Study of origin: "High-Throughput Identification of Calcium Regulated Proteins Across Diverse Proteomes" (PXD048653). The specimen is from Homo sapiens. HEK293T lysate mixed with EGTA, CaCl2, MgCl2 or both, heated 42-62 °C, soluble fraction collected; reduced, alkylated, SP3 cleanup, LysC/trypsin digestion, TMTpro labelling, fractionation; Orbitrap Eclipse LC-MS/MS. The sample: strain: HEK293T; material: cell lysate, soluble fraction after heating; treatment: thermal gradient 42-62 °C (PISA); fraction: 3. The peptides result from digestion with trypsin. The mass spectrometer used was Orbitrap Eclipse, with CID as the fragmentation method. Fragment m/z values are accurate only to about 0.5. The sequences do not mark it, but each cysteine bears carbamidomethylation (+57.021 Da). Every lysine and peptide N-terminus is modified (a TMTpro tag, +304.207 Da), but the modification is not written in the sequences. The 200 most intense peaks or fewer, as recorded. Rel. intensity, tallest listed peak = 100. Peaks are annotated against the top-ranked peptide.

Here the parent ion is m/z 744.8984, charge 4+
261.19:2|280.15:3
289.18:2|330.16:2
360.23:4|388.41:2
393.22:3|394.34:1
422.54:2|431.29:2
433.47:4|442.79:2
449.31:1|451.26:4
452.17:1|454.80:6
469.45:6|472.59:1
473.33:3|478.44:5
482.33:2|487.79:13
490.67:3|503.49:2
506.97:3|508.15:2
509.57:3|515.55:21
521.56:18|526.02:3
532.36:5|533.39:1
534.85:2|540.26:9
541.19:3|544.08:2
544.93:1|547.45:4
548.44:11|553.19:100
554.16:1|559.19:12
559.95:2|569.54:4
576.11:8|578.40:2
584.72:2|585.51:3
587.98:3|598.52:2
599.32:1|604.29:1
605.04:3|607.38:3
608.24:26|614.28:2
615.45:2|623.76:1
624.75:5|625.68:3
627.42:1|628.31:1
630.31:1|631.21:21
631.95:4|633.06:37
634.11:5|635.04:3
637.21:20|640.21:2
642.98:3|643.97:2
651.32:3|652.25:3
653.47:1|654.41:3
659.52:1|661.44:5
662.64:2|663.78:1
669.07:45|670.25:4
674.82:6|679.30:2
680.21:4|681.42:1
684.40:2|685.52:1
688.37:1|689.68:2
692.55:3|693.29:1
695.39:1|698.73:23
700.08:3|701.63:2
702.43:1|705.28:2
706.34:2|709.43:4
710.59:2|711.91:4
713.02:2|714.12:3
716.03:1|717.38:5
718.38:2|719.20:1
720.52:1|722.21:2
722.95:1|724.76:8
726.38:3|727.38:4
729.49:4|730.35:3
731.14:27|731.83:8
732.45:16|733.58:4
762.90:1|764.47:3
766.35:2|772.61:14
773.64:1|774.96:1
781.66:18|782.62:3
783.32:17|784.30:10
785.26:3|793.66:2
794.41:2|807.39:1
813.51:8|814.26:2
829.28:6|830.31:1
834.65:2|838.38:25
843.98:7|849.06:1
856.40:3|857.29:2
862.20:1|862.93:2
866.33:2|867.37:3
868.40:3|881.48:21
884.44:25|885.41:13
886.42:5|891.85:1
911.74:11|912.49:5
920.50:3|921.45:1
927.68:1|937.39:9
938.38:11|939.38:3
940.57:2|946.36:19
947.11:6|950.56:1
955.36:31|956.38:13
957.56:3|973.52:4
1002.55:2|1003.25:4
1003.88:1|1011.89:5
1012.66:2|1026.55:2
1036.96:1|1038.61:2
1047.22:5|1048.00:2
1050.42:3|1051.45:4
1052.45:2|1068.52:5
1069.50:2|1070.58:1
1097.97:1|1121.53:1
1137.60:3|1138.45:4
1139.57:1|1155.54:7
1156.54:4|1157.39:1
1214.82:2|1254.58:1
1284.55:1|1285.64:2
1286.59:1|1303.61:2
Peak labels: y2 +W(diox)R (393.22); y3 +M(ox) (540.26); y4 +E (669.07); y5 +N (783.32); y6 +T (884.44); y7 +A (955.36); y8 +L (1068.52); y9 +S (1155.54); b2 +QV (532.36); b3 +E (661.44); b6^2+ +GKN (633.06); b8^2+ +PV (731.14); b9^2+ +T (781.66); b10^2+ +I (838.38); b11^2+ +F (911.74); y7-H2O (937.39); y7-NH3 (938.38); y2 13C (394.34); b2 13C (533.39); y3 13C (541.19); b3 13C (662.64); y4 13C (670.25); y5 13C (784.30); y6 13C (885.41); y7-NH3 13C (939.38); y7 13C (956.38); y8 13C (1069.50); y9 13C (1156.54)
Candidate sequences:
1. QVEGKNPVTIFSLATNEM(ox)W(diox)R (85%)
Elemental formula: C119[13C]14H212N30[15N]4O40S
Calculated monoisotopic mass: 2975.5672 Da
Error: -0.9 ppm
Intensity explained: 32%
Bonds covered: 14 of 19
Protein match: Single-stranded DNA-binding protein, mitochondrial (SSBP1, Q04837)
Residues: 47-66
Measured neutral mass: 2975.564 Da
Order not shown by the fragments: Q1-V2, G4-N6, P7-V8, W19-R20